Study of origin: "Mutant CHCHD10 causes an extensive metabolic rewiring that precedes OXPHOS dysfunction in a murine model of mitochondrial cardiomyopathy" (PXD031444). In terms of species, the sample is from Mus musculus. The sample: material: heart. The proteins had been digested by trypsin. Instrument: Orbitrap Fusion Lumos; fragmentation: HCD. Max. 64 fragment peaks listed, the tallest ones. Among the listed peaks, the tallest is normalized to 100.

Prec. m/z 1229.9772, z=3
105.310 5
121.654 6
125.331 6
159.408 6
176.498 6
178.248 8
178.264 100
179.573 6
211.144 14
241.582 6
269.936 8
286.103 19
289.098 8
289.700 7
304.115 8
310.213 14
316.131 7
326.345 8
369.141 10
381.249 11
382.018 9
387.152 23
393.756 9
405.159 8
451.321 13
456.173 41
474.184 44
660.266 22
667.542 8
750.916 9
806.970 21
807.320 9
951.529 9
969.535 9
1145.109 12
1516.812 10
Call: (ac)-SSSTSWELPLVAVC(cam)QVTSTPNK(tmtpro)QENFK(tmtpro) - probable, 90%
Modifications: acetylation on the N-terminus, carbamidomethylation on C14, a TMTpro tag on K22 and a TMTpro tag on K27
Error: -0.4 ppm
Intensity explained: 43%
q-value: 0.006
Protein: Deaminated glutathione amidase (Nit1, Q8VDK1)
Protein positions: 35-61
Observed mass: 3686.910 Da
Residues whose order the peaks leave open: S1-S3, S5-E7, L8-V13, C14-V16, T17-T19, P20-K22, Q23-F26
Explained peaks:
b_3-18	286.103
b_3	304.115
PLV internal	310.213
PLVA internal	381.249
b_4-18	387.152
b_4	405.159
y_1	451.321
b_5-18	474.184
b_6-18	660.266
y_8^2	806.970
b_7	807.320
y_11^2	951.529
y_5	969.535
y_14^2	1145.109